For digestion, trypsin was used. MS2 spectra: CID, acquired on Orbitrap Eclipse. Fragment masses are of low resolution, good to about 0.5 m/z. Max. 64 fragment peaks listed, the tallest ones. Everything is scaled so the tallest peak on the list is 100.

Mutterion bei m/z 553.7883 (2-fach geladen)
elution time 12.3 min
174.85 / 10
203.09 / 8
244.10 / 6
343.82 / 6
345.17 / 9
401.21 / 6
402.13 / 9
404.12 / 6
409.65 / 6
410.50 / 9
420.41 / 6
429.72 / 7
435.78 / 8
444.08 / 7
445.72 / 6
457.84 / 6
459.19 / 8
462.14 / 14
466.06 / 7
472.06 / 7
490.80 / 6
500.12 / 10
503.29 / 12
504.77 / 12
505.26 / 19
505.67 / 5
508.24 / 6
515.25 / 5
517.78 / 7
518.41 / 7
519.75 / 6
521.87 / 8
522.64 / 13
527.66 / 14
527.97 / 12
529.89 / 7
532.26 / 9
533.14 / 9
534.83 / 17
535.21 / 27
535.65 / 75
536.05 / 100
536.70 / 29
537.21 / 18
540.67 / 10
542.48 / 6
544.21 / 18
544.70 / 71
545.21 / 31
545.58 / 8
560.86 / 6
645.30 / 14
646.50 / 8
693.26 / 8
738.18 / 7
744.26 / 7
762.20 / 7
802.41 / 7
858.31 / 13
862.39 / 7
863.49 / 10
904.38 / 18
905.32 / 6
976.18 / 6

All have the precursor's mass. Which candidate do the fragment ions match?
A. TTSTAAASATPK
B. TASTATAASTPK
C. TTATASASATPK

Pick A, TTSTAAASATPK. Matched b and y fragment ions: 11 for A, 6 for B and 8 for C.

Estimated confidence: 0.99
Fragment annotation: 244.10 y2; 345.17 y3; 503.29 y5; 645.30 y7; 904.38 y10; 203.09 b2; 462.14 b5; 533.14 b6; 762.20 b9; 863.49 b10; 444.08 b5-H2O; 515.25 b6-H2O; 744.26 b9-H2O; 505.26 a6; 544.70 precursor-H2O++; 905.32 y10 isotope